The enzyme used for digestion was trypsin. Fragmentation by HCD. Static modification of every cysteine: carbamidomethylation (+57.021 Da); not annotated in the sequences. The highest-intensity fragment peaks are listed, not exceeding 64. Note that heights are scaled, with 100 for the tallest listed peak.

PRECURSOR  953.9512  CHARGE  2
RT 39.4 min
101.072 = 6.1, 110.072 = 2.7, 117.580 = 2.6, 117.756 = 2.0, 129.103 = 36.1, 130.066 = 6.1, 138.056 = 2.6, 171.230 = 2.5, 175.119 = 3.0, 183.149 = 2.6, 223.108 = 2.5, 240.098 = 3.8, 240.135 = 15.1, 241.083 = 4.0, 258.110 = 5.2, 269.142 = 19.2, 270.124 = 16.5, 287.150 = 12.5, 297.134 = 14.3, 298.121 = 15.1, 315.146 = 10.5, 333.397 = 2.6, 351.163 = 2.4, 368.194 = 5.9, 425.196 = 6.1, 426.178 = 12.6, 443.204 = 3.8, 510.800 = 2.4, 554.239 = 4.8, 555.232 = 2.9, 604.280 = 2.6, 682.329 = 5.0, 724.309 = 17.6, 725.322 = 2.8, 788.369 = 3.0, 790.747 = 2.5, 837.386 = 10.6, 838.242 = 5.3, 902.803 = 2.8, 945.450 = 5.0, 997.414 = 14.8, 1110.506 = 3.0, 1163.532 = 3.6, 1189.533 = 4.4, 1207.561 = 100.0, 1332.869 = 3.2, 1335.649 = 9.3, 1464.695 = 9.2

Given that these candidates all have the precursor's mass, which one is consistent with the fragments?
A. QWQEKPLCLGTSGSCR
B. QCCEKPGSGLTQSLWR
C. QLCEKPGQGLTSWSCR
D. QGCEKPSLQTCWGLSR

Candidate A.

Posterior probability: 99%
Marked peaks: 101.072: a1, 175.119: y1, 240.098: int(QE-H2O), 258.110: int(QE), 287.150: a2, 297.134: b2-H2O, 298.121: b2-NH3, 315.146: b2, 425.196: b3-H2O, 426.178: b3-NH3, 443.204: b3, 554.239: b4-H2O, 604.280: y11++, 682.329: b5-H2O, 724.309: y7, 788.369: y14-NH3++, 837.386: y8, 945.450: parent-NH3++, 997.414: y9, 1110.506: y10, 1189.533: y11-H2O, 1207.561: y11, 1335.649: y12, 1464.695: y13